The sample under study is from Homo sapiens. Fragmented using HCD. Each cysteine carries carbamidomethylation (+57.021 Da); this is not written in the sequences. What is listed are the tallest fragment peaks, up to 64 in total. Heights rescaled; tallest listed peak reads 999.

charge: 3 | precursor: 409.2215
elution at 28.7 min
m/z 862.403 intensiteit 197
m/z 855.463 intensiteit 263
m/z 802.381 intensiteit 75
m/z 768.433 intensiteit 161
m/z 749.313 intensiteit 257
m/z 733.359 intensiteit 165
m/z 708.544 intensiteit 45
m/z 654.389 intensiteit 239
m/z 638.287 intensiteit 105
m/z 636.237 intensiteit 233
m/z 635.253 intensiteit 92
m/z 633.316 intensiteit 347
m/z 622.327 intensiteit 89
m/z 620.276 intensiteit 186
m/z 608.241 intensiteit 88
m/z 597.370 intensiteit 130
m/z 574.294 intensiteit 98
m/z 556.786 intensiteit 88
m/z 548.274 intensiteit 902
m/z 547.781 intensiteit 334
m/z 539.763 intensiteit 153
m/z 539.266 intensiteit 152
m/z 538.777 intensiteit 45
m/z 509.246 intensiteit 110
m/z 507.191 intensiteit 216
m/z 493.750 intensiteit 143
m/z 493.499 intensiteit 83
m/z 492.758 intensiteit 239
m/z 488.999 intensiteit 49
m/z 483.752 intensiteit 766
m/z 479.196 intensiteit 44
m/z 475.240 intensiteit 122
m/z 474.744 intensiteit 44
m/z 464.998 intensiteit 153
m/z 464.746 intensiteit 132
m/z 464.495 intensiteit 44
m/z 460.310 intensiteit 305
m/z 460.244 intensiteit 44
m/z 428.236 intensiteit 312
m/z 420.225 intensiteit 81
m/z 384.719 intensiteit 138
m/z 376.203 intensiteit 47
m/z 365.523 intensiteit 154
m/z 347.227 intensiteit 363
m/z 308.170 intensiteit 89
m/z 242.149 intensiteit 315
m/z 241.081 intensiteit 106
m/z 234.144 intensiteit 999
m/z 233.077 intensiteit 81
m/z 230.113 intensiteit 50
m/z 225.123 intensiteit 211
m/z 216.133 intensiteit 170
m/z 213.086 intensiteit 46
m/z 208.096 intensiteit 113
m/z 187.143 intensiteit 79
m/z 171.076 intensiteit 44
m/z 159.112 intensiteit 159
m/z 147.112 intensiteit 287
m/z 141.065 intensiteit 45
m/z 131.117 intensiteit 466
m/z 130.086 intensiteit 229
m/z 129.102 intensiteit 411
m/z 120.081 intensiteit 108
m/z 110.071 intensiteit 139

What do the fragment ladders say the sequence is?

Neutral precursor mass: 1224.643 Da, from m/z 409.2215 at charge 3+.

Reading from the C-terminal end, the y series starts at water plus a proton (19.018):
y1 147.112: +128.094 = K
y2 234.144: +87.032 = S
y3 347.227: +113.083 = L/I
y4 460.310: +113.083 = L/I
y5 597.370: +137.060 = H
y6 654.389: +57.019 = G
y7 768.433: +114.044 = N
y8 855.463: +87.030 = S
How far from the last y ion to MH+? 370.19 = an open gap

From these steps alone: <370.19>SNGHLLSK. Leu and Ile weigh the same, so both are written L.

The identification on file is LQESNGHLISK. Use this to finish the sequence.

370.19: LQE, 370.185 by calculation
Total: 1224.646 Da calculated, 1224.643 Da from the precursor.

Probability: 99%
Matched peaks:
- Imm-H, 110.071
- y1-H2O, 129.102
- y1-NH3, 130.086
- y1, 147.112
- y2-H2O, 216.133
- b2-NH3, 225.123
- y2, 234.144
- b2, 242.149
- GHL internal, 308.170
- y3, 347.227
- y7-NH3++, 376.203
- y7++, 384.719
- y8++, 428.236
- y4, 460.310
- y9-H2O++, 483.752
- y9++, 492.758
- y10-H2O++, 547.781
- y10-NH3++, 548.274
- y10++, 556.786
- y5, 597.370
- y6, 654.389
- b7-NH3, 749.313
- y7, 768.433
- y8, 855.463
- b8-NH3, 862.403